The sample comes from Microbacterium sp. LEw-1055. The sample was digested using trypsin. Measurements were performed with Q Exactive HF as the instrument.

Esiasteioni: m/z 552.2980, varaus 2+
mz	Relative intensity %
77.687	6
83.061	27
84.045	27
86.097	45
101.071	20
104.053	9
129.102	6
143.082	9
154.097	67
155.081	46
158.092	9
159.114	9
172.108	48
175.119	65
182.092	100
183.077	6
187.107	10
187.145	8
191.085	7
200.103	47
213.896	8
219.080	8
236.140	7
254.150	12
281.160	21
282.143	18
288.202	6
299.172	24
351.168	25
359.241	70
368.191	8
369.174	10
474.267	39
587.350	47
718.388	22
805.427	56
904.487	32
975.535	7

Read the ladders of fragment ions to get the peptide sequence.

The precursor sits at m/z 552.2980 with charge 2+, so the neutral mass is 1102.581 Da.

y ladder (C-terminus first), start = water + proton (19.018):
y1 175.119: +156.101 = R
y2 288.202: +113.083 = L/I
y3 359.241: +71.039 = A
y4 474.267: +115.026 = D
y5 587.350: +113.083 = L/I
y6 718.388: +131.038 = M
y7 805.427: +87.039 = S
y8 904.487: +99.060 = V
y9 975.535: +71.048 = A
Going from the last y ion to the whole peptide (MH+): 128.05 = Q

b ladder, read from the N-terminal end, beginning with a proton (1.007):
b2 200.103: +199.096 = possibly A + Q
b3 299.172: +99.069 = V

QAVSMIDAIR is the matched peptide, and its calculated mass is 1102.580 Da. Note that the steps do not separate L from I.

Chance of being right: 99%
Annotated peaks: 84.045 = immonium Q-NH3, 86.097 = immonium L/I, 101.071 = a1, 104.053 = immonium M, 158.092 = y1-NH3, 159.114 = int VS-CO, 172.108 = a2, 175.119 = y1, 182.092 = b2-H2O, 183.077 = b2-NH3, 187.107 = int VS, 191.085 = int SM-CO, 200.103 = b2, 219.080 = int SM, 281.160 = b3-H2O, 282.143 = b3-NH3, 288.202 = y2, 299.172 = b3, 359.241 = y3, 368.191 = b4-H2O, 369.174 = b4-NH3, 474.267 = y4, 587.350 = y5, 718.388 = y6, 805.427 = y7, 904.487 = y8, 975.535 = y9